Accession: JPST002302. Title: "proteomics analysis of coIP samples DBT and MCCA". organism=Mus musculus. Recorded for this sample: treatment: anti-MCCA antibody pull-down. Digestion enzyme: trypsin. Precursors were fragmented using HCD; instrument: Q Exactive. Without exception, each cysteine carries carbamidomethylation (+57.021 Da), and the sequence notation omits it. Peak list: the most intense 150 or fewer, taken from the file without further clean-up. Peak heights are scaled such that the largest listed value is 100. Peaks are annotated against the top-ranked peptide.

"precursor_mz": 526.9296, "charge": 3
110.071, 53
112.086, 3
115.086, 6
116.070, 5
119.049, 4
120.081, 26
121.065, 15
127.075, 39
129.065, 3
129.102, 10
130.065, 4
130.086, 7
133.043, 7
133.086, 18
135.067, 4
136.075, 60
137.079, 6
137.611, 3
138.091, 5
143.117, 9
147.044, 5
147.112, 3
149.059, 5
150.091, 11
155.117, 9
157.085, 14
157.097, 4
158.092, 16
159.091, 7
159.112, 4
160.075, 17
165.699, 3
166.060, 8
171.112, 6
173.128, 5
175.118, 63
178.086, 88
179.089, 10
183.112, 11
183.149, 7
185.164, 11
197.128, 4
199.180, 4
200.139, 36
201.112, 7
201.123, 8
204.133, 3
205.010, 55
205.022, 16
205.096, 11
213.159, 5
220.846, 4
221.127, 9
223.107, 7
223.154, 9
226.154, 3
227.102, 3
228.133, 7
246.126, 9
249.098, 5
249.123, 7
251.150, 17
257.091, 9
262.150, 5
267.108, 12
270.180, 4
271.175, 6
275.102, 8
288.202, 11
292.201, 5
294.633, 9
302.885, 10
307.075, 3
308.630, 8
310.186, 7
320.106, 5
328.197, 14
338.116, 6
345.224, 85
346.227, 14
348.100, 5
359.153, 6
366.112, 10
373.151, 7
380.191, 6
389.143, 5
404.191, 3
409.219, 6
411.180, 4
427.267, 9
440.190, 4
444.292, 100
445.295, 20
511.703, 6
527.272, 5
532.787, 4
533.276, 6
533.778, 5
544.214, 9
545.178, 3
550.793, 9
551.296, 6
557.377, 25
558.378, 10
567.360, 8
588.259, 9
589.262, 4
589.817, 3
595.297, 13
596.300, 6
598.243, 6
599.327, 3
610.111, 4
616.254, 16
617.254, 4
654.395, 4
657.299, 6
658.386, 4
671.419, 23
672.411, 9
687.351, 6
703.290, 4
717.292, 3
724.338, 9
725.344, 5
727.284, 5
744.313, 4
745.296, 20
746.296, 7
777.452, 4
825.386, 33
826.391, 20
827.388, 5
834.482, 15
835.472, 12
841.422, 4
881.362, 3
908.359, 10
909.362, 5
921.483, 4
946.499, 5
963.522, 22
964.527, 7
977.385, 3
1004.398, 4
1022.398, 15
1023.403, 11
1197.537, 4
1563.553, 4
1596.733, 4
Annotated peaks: 175.118 is y1; 288.202 is y2; 345.224 is y3; 444.292 is y4; 557.377 is y5; 671.419 is y6; 834.482 is y7; 745.296 is b5; 373.151 is b5^2; 908.359 is b6; 1022.398 is b7; 511.703 is b7^2; 158.092 is y1-NH3; 271.175 is y2-NH3; 328.197 is y3-NH3; 427.267 is y4-NH3; 654.395 is y6-NH3; 727.284 is b5-H2O; 1004.398 is b7-H2O; 270.180 is int IVG; 411.180 is int CLH; 110.071 is Imm-H; 112.086 is Imm-R-NH3; 133.043 is Imm-C(cam); 136.075 is Imm-Y; 137.079 is Imm-Y M+1; 346.227 is y3 M+1; 445.295 is y4 M+1; 558.378 is y5 M+1; 746.296 is b5 M+1; 909.362 is b6 M+1; 1023.403 is b7 M+1
Call: [+43.0058]-YCLHQYNIVGLR
Estimated confidence: 80%
Other possibilities: none of these 20%